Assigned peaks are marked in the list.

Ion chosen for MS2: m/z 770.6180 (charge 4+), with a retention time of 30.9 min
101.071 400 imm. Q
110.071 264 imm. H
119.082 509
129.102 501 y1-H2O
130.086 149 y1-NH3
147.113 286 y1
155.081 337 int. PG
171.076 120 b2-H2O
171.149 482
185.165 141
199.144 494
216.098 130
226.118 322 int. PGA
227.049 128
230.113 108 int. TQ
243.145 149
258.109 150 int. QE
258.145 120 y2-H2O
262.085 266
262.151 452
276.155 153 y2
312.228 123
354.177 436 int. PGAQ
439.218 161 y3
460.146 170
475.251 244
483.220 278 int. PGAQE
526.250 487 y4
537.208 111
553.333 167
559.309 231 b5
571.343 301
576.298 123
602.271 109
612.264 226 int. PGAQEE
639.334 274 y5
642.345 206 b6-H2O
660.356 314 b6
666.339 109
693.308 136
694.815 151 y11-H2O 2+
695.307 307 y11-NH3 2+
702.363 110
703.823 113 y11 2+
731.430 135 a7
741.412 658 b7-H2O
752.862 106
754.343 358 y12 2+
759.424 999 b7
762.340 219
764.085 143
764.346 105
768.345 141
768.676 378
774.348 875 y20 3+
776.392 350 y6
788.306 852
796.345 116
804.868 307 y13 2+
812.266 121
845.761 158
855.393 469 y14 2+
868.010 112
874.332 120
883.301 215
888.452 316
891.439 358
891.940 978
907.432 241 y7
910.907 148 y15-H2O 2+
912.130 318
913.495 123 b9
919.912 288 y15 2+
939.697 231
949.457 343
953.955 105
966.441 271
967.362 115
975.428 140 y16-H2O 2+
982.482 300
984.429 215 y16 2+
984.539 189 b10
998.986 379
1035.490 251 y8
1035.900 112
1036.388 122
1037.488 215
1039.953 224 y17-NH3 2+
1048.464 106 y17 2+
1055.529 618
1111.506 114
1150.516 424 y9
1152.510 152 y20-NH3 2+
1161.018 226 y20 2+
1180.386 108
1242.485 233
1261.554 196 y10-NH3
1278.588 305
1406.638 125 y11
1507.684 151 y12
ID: STKLETVPGAQEETTTQQDQMHLSYEK
Probability: 99%
Mods: none | Formula: C129H207N35O50S | Precursor error: -0.7 ppm | Backbone bonds with an ion: 20 of 26 | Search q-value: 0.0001 | Protein: Titin (TTN, Q8WZ42) | Order taken from the database: S1-E5, P8-G9

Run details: Sample: Homo sapiens. Sample details: material: right atrium biopsy; clinical group: mitral valve regurgitation; fraction: 8. Digestion of the proteins employed trypsin. The mass spectrometer used was Q Exactive, with HCD as the fragmentation method.